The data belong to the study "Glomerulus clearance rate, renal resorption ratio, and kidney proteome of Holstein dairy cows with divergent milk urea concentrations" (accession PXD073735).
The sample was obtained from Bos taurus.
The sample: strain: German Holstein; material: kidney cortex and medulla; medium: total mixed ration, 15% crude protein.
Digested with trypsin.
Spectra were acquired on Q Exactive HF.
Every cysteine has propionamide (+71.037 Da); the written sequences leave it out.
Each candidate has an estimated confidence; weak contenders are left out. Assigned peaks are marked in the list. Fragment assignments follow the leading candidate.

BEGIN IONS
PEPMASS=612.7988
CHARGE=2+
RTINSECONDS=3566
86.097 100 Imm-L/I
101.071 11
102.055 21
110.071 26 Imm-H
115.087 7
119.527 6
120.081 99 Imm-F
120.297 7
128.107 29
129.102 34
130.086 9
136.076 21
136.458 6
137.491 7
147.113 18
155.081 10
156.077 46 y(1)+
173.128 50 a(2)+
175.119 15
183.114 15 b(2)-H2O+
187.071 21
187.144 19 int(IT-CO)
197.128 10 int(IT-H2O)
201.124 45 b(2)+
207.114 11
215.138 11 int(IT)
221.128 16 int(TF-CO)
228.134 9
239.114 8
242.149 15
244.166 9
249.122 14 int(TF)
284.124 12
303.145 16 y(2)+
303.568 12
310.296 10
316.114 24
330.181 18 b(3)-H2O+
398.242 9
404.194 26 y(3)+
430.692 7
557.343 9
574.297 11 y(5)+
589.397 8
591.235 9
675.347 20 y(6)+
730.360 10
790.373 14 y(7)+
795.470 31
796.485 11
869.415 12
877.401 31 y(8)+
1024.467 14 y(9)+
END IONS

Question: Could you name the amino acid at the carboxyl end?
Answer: H, histidine.

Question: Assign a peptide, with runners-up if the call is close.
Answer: VTFSDTGITFH
Conf.: 0.99
Alternatives: none close

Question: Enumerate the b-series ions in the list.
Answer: b2.